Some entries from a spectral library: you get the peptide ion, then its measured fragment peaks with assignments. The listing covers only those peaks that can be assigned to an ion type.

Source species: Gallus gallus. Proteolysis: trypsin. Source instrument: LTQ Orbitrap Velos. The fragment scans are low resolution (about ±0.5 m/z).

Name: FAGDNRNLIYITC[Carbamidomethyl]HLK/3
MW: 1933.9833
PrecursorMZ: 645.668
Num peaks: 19
444.90 18 b8^2+
467.96 32 y7^2+
501.45 14 b9^2+
557.38 14 y4
583.22 18 b10^2+
658.41 42 y5
659.43 15 y5 isotope
690.13 4 b12^2+
771.56 32 y6
775.45 4 b7
838.64 8 b14^2+
859.40 100 y14^2+
888.59 23 b8
889.59 7 b8 isotope
934.63 68 y7
935.68 38 y7 isotope
1001.66 20 b9
1002.64 11 b9 isotope
1047.67 6 y8
How sure: confident, 99%

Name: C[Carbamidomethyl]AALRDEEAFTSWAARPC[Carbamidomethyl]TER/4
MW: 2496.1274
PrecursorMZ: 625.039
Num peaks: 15
232.19 3 b2
303.10 4 b3
416.19 3 b4
480.85 14 y8^2+
508.82 9 b9^2+
572.22 5 b5
582.48 6 b10^2+
662.30 4 y5
667.83 35 y11^2+
695.01 9 y17^3+
741.51 24 y12^2+
756.45 100 y19^3+
777.02 11 y13^2+
841.50 4 y14^2+
945.48 4 b8
How sure: confident, 99%

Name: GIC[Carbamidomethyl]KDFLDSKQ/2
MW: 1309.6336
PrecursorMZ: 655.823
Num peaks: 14
313.41 22 b3-H2O
331.29 16 b3
362.39 71 y3
459.37 21 b4
477.37 27 y4
574.39 35 b5
721.52 29 b6
852.56 46 y7
931.69 17 b8-H2O
949.67 100 b8
950.81 43 b8 isotope
1036.76 39 b9
1164.79 56 b10
1165.78 30 b10 isotope
How sure: confident, 99%